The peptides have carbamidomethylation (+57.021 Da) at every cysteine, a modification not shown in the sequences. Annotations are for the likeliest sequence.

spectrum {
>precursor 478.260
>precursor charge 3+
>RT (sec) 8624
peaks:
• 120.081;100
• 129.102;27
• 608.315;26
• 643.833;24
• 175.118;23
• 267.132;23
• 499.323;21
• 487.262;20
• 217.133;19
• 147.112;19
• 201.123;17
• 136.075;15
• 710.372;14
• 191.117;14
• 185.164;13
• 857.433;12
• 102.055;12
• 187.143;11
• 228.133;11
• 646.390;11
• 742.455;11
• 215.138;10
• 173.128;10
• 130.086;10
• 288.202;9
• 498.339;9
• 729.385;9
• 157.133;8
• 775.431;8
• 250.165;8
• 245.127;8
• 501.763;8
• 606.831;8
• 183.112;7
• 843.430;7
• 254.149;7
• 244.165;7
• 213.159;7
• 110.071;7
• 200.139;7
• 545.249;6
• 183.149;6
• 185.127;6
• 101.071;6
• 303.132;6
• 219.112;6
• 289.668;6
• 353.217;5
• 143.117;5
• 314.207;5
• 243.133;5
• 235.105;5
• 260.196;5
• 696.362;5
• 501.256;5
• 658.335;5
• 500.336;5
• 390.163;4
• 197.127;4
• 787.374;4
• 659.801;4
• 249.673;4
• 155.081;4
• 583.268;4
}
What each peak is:
120.081  immonium F
129.102  y1-H2O+
608.315  y11-H2O++
643.833  b12++
499.323  y5+
147.112  y1+
102.055  immonium E
646.390  y6+
173.128  y3++
130.086  y1-NH3+
775.431  y7+
250.165  y5++
183.112  b2-NH3+
254.149  internal-PGV
200.139  b2+
545.249  b5+
353.217  internal-PGVV
658.335  b6+
787.374  b7+
First choice: AKEDTLEFPGVVK 0.99
Formula: C65H105N15O21 | Matched intensity: 44% | Bond coverage: 7 of 12

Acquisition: Protease used: trypsin. Spectra from Q Exactive, fragmentation method HCD.